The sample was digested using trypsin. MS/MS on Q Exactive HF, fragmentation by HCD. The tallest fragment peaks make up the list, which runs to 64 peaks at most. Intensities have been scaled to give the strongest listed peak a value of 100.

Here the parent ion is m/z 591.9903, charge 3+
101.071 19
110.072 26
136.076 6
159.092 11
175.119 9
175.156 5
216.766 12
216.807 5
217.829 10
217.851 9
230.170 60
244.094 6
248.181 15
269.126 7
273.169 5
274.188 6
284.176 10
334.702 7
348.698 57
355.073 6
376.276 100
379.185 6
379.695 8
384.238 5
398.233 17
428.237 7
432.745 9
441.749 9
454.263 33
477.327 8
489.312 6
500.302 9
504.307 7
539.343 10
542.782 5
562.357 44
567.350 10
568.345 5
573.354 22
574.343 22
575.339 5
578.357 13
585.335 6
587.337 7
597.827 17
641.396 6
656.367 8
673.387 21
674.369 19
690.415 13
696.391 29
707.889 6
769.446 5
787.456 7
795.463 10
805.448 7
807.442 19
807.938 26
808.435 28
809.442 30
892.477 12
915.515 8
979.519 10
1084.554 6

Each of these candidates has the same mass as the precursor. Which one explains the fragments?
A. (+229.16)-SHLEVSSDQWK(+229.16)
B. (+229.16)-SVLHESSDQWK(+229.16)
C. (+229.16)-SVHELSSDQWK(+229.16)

Candidate A: (+229.16)-SHLEVSSDQWK(+229.16).

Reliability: firm, 99%
Matched peaks:
* 101.071 = immonium Q
* 110.072 = immonium H
* 159.092 = immonium W
* 230.170 = cleaved tag
* 244.094 = internal DQ
* 273.169 = y2-NH3++
* 284.176 = b3++
* 348.698 = b4++
* 376.276 = y1+
* 398.233 = b5++
* 432.745 = b6-H2O++
* 441.749 = b6++
* 454.263 = b2+
* 539.343 = a3+
* 542.782 = b8++
* 562.357 = y2+
* 567.350 = b3+
* 673.387 = y3-NH3+
* 690.415 = y3+
* 696.391 = b4+
* 795.463 = b5+
* 805.448 = y4+
* 892.477 = y5+
* 979.519 = y6+
* 1084.554 = b8+